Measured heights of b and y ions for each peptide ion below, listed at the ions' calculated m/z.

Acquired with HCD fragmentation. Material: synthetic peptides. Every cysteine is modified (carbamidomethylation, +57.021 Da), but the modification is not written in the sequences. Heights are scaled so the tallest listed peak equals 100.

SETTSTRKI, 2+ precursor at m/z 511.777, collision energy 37
217.082 67 b2
260.197 6 y2
318.130 7 b3
353.216 6 y6^2
403.740 9 y7^2
416.298 5 y3
446.230 4 b8^2
517.346 15 y4
604.378 60 y5
705.425 61 y6
806.473 100 y7
935.516 5 y8

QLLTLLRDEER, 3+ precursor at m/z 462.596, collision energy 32
175.119 13 y1
242.150 2 b2
304.162 20 y2
352.670 4 y5^2
409.212 15 y6^2
433.204 8 y3
465.754 34 y7^2
516.278 91 y8^2
548.231 6 y4
572.820 100 y9^2
606.335 1 b10^2
629.362 12 y10^2

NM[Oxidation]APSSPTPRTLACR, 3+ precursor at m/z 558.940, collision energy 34
175.119 4 y1
262.086 23 b2
333.123 4 b3
437.240 1 y7^2
536.290 6 y9^2
579.806 4 y10^2
623.322 12 y11^2
671.848 100 y12^2
707.367 46 y13^2

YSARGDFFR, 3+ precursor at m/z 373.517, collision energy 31
175.119 11 y1
322.187 4 y2
399.206 2 y6^2
434.725 19 y7^2
469.256 12 y3
478.241 100 b4
641.304 7 y5

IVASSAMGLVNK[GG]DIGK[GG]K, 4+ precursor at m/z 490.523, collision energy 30
147.113 27 y1
195.129 3 y2^2
213.160 56 b2
284.197 13 b3
371.229 5 b4
389.251 16 y2
446.272 67 y3
458.261 8 b5
458.764 19 y6^2
515.786 43 y7^2
529.298 22 b6
559.356 41 y4
565.320 64 y8^2
621.862 39 y9^2
650.373 100 y10^2
674.383 53 y5
715.893 46 y11^2
717.360 13 b8
751.411 18 y12^2
794.927 25 y13^2
838.443 21 y14^2
873.962 6 y15^2
916.521 20 y6
1030.564 47 y7
1129.632 17 y8
1299.738 5 y10

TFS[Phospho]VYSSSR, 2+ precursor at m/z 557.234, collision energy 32
175.119 5 y1
249.123 22 b2
262.151 3 y2
300.143 6 y5^2
349.183 10 y3
416.122 5 b3
436.215 43 y4
599.278 100 y5
698.347 26 y6
865.345 22 y7

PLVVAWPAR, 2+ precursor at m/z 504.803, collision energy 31
175.119 8 y1
211.144 87 b2
310.213 51 b3
343.209 13 y3
409.281 10 b4
480.318 6 b5
529.288 26 y4
600.325 58 y5
699.394 83 y6
798.462 100 y7
911.546 23 y8

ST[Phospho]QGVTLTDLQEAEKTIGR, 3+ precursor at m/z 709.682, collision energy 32
175.119 4 y1
232.140 7 y2
269.053 2 b2
287.687 4 y5^2
345.224 5 y3
352.208 1 y6^2
387.727 5 y7^2
446.272 14 y4
452.248 6 y8^2
454.133 4 b4
516.278 8 y9^2
572.820 18 y10^2
574.367 14 y5
630.333 13 y11^2
680.857 52 y12^2
703.410 15 y6
737.399 36 y13^2
774.447 25 y7
787.923 100 y14^2
837.457 17 y15^2
865.968 61 y16^2
903.489 27 y8
929.997 7 y17^2
1031.548 21 y9
1144.632 7 y10
1259.659 9 y11
1360.707 9 y12

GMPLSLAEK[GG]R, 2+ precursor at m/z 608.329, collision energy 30
175.119 3 y1
189.069 3 b2
286.122 7 b3
399.206 2 b4
409.230 1 y6^2
417.257 8 y2
465.772 2 y7^2
486.238 2 b5
514.298 100 y8^2
546.299 11 y3
579.819 2 y9^2
599.322 3 b6
617.337 29 y4
730.421 21 y5
817.453 75 y6
930.537 19 y7
1027.589 24 y8

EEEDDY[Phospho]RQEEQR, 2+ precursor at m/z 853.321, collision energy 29
175.119 21 y1
259.092 5 b2
303.178 43 y2
432.220 14 y3
544.730 100 y7^2
561.263 6 y4
602.243 63 y8^2
659.757 27 y9^2
689.321 16 y5
724.278 27 y10^2
788.799 23 y11^2
1274.421 14 b9
1403.464 16 b10

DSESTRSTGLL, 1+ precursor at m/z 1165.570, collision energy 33
203.066 2 b2
332.109 4 b3
419.141 4 b4
490.287 2 y5
520.189 1 b5
646.388 4 y6
676.290 18 b6
747.436 5 y7
763.322 5 b7
834.468 26 y8
864.369 3 b8
921.391 3 b9
963.511 2 y9
1034.475 11 b10
1050.543 100 y10

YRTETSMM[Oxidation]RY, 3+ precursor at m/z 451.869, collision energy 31
182.081 42 y1
211.113 3 b3^2
243.112 3 y3^2
275.635 10 b4^2
308.633 14 y4^2
320.172 20 b2
326.158 6 b5^2
338.182 19 y2
369.674 2 b6^2
402.673 2 y6^2
421.219 91 b3
435.195 3 b7^2
485.218 100 y3
550.262 84 b4
586.763 6 b9^2
595.768 7 y9^2
616.258 71 y4
651.310 31 b5
703.290 40 y5
738.342 29 b6
804.338 6 y6
869.382 2 b7